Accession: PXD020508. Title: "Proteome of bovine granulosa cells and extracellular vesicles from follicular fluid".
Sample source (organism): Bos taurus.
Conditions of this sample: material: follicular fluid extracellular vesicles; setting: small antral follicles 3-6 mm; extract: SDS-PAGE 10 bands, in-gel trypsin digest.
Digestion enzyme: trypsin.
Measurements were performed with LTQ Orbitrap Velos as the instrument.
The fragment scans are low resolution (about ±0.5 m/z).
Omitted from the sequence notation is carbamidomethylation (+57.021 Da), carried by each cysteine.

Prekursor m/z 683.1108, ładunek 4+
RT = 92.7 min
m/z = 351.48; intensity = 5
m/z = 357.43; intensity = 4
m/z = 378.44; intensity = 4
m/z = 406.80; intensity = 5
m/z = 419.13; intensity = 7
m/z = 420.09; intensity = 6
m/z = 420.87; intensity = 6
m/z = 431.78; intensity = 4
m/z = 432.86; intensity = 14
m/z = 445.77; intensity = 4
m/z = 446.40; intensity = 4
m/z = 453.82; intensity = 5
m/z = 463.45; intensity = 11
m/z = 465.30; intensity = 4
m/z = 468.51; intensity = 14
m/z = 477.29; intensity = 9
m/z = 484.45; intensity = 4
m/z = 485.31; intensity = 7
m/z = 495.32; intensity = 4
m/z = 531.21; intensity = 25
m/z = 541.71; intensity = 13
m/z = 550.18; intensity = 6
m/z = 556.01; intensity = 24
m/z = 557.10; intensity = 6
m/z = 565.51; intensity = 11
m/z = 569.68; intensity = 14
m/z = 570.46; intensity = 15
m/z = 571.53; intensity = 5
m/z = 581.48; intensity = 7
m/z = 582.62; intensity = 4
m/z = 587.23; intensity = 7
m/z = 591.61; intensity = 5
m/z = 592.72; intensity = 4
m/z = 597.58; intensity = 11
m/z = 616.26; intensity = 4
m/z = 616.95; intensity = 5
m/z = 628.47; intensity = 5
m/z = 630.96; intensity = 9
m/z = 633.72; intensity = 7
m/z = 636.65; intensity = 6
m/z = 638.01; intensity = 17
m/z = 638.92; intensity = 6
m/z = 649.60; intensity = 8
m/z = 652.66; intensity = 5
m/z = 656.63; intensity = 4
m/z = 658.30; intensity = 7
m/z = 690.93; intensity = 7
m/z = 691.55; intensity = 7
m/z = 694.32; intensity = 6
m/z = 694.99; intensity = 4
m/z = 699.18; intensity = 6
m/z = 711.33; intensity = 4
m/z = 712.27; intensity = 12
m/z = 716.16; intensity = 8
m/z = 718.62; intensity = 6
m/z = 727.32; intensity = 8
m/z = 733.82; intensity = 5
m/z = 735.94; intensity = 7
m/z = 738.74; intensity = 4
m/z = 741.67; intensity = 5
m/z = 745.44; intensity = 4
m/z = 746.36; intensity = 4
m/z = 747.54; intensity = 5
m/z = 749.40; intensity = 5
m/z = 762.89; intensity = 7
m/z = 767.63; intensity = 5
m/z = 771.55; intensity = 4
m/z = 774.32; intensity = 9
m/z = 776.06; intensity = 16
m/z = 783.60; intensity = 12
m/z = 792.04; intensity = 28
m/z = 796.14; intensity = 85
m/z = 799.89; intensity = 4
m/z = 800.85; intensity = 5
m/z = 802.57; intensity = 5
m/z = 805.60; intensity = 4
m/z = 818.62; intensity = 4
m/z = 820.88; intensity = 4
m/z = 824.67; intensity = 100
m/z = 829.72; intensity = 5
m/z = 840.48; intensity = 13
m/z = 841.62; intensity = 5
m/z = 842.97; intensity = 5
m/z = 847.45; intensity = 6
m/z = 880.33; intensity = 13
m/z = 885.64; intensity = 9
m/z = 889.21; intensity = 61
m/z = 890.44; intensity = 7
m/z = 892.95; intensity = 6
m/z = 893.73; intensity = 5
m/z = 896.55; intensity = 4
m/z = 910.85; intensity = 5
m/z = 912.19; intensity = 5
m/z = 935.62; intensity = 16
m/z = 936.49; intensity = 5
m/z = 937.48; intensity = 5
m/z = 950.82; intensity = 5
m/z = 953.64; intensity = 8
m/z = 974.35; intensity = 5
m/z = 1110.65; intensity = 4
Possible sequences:
#1 LIRDVWGIEGPIDAAFTR[Methyl]VNCQGK: 55%
#2 LIRDVWGIEGPID[Methyl]AAFTRVNCQGK: 15%
#3 LIRDVWGIEGPIDAAFTRVNCQGK[Methyl]: 5%
Precursor neutral mass: 2728.414 Da
Peak assignments for the leading candidate: 796.14 (y14^2), 531.21 (y14^3), 824.67 (y15^2), 889.21 (y16^2), 630.96 (y17^3), 597.58 (b5), 783.60 (b6), 840.48 (b7), 953.64 (b8), 477.29 (b8^2), 570.46 (b10^2), 935.62 (b8-H2O), 841.62 (b7 M+1), 936.49 (b8-H2O M+1)